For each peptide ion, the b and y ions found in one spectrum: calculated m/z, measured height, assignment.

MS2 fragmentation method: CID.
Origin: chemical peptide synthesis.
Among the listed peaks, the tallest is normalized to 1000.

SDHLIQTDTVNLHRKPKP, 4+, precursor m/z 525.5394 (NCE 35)
(157.109,3) y4^3
(171.113,2) y3^2
(203.066,10) b2
(209.143,1) y5^3
(227.108,7) b4^2
(235.160,7) y4^2
(244.166,8) y2
(283.650,50) b5^2
(292.524,33) y7^3
(313.211,13) y5^2
(330.538,38) y8^3
(340.125,37) b3
(341.218,31) y3
(347.680,106) b6^2
(363.561,24) y9^3
(381.740,32) y6^2
(397.244,149) y10^3
(398.203,89) b7^2
(435.586,83) y11^3
(438.282,51) y7^2
(453.209,73) b4
(455.717,123) b8^2
(469.269,179) y12^3
(469.313,179) y4
(492.248,152) b13^3
(495.304,209) y8^2
(506.241,445) b9^2
(544.838,203) y9^2
(549.649,27) y14^3
(555.775,9) b10^2
(566.293,159) b5
(586.980,25) b15^3
(587.344,44) y15^3
(595.362,713) y10^2
(612.796,13) b11^2
(625.414,12) y5
(633.030,31) y16^3
(652.875,713) y11^2
(662.029,303) b17^3
(669.338,23) b12^2
(671.373,28) y17^3
(694.352,278) b6
(703.399,1000) y12^2
(737.868,6) b13^2
(762.473,6) y6
(767.428,78) y13^2
(795.400,12) b7
(815.918,7) b14^2
(875.557,5) y7
(880.513,14) y15^2
(910.427,19) b8
(928.492,2) b16^2
(992.540,1) b17^2
(1011.474,3) b9

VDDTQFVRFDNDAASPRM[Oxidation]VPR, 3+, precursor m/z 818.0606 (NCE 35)
(272.172,38) y2
(330.130,17) b3
(337.692,7) y5^2
(371.240,29) y3
(386.218,34) y6^2
(429.734,18) y7^2
(431.177,21) b4
(465.253,20) y8^2
(481.241,5) b8^2
(518.276,31) y4
(558.285,19) y10^2
(559.236,26) b5
(612.288,13) b10^2
(615.306,822) y11^2
(669.310,20) b11^2
(672.820,74) y12^2
(706.304,49) b6
(762.342,55) b13^2
(771.429,37) y6
(805.373,16) b7
(824.405,26) y14^2
(841.376,95) b15^2
(858.461,10) y7
(873.939,10) y15^2
(929.499,17) y8
(947.473,13) y16^2
(961.474,59) b8
(967.953,56) b17^2
(1000.536,32) y9
(1011.502,16) y17^2
(1041.471,50) b18^2
(1091.005,54) b19^2
(1108.542,47) b9
(1119.540,13) y19^2
(1139.531,56) b20^2
(1223.569,505) b10
(1229.606,2) y11
(1337.612,21) b11
(1344.632,1) y12
(1452.639,1000) b12
(1523.676,15) b13
(1594.713,16) b14
(1647.802,1) y14
(1681.745,18) b15

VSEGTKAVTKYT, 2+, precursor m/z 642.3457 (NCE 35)
(187.108,6) b2
(283.129,123) y2
(316.150,8) b3
(337.179,1) b7^2
(373.172,6) b4
(386.714,4) b8^2
(405.740,1) y7^2
(411.224,42) y3
(437.237,1) b9^2
(456.263,27) y8^2
(474.219,30) b5
(484.774,63) y9^2
(501.285,54) b10^2
(512.271,104) y4
(549.295,117) y10^2
(582.817,1000) b11^2
(592.812,161) y11^2
(602.314,87) b6
(611.340,267) y5
(673.352,57) b7
(682.377,58) y6
(772.420,177) b8
(810.472,48) y7
(873.468,164) b9
(911.520,23) y8
(968.541,63) y9
(1001.563,355) b10
(1097.584,30) y10
(1164.626,6) b11
(1184.616,8) y11

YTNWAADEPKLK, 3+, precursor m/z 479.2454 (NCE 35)
(147.113,10) y1
(243.176,27) y4^2
(260.197,17) y2
(265.118,224) b2
(307.697,27) y5^2
(365.211,40) y6^2
(379.161,22) b3
(388.292,5) y3
(400.729,108) y7^2
(436.248,166) y8^2
(485.345,79) y4
(529.287,300) y9^2
(565.241,33) b4
(586.309,1000) y10^2
(588.770,11) b10^2
(614.387,118) y5
(636.278,55) b5
(636.833,771) y11^2
(645.312,22) b11^2
(707.315,12) b6
(729.414,75) y6
(800.451,71) y7
(822.342,30) b7
(871.488,77) y8
(951.384,4) b8
(1057.568,3) y9
(1176.532,2) b10

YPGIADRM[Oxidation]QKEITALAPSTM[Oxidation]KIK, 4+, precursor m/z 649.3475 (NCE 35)
(260.197,16) y2
(261.123,31) b2
(268.167,18) y4^2
(274.158,2) y7^3
(318.145,18) b3
(335.532,4) y9^3
(359.211,7) y10^3
(362.207,8) y6^2
(387.201,7) b7^2
(388.292,10) y3
(392.866,21) b10^3
(392.893,21) y11^3
(410.733,20) y7^2
(430.588,6) y12^3
(431.229,38) b4
(435.880,8) b11^3
(446.252,63) y8^2
(473.575,25) b12^3
(473.602,25) y13^3
(502.266,33) b5
(502.794,33) y9^2
(507.257,13) b13^3
(516.301,17) y14^3
(535.327,36) y4
(538.313,58) y10^2
(568.631,103) b15^3
(588.795,35) b10^2
(588.836,35) y11^2
(592.310,284) b16^3
(607.999,15) y16^3
(617.293,113) b6
(636.375,80) y5
(653.316,13) b11^2
(653.672,13) b18^3
(660.032,119) y17^3
(687.354,31) b19^3
(698.375,50) y18^3
(709.858,63) b12^2
(709.900,63) y13^2
(722.054,159) y19^3
(723.407,156) y6
(736.366,30) b20^3
(759.748,18) y20^3
(760.382,104) b13^2
(773.394,39) b7
(773.947,64) y14^2
(779.064,489) b21^3
(795.901,242) b14^2
(811.106,228) y22^3
(816.759,90) b22^3
(820.460,739) y7
(837.977,36) y15^2
(852.443,331) b15^2
(887.961,1000) b16^2
(891.497,108) y8
(911.494,8) y16^2
(920.429,8) b8
(936.488,9) b17^2
(980.004,6) b18^2
(989.545,10) y17^2
(1004.581,17) y9
(1030.528,6) b19^2
(1048.488,16) b9
(1075.618,7) y10
(1082.577,2) y19^2
(1104.045,10) b20^2
(1168.093,4) b21^2
(1176.583,8) b10
(1176.666,8) y11
(1289.750,1) y12
(1305.626,4) b11
(1418.710,2) b12
(1418.792,2) y13
(1519.757,1) b13
(1703.879,1) b15